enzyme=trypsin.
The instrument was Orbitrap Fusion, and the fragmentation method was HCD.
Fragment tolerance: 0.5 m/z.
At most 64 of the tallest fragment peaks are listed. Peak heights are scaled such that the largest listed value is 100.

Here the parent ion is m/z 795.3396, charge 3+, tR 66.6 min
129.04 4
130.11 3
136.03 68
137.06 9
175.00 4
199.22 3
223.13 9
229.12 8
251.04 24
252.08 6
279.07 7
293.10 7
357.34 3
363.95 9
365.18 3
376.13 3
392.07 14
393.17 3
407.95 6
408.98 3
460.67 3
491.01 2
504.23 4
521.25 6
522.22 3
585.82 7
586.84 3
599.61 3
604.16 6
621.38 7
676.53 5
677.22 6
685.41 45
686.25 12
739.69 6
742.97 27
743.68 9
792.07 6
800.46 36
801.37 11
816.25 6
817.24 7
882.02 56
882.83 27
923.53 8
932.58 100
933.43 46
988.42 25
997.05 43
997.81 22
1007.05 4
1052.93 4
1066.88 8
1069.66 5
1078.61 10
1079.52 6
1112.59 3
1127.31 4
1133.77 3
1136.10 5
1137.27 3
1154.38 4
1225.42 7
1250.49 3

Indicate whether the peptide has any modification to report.
Yes, report acetylation on the N-terminus.

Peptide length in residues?
The peptide is 21 residues long.

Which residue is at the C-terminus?
Arginine, R.

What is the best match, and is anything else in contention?
* (ac)-ADYETYDDQAYSSFGGSRGPR - 99%

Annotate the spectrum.
136.03 -> imm. Y, 175.00 -> y1+, 229.12 -> b2+, 363.95 -> a3+, 392.07 -> b3+, 393.17 -> b3+ isotope, 460.67 -> y9++, 504.23 -> y10++, 521.25 -> b4+, 585.82 -> y11++, 604.16 -> b5-H2O+, 621.38 -> y12++, 685.41 -> y13++, 742.97 -> y14++, 800.46 -> y15++, 882.02 -> y16++, 932.58 -> y17++, 988.42 -> y18-NH3++ or y18-H2O++, 997.05 -> y18++, 1078.61 -> y19++, 1136.10 -> y20++

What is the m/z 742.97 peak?
The identity of the m/z 742.97 peak is y14++: the last 14 residues (DQAYSSFGGSRGPR), charge 2+.

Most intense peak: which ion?
m/z 932.58 is labelled y17++, which refers to the last 17 residues (TYDDQAYSSFGGSRGPR), charge 2+.

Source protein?
Eukaryotic translation initiation factor 4H (eif4h.S, Q6PAA5), residues 2 to 22.

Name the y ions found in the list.
y1, y9, y10, y11, y12, y13, y14, y15, y16, y17, y18, y19 and y20.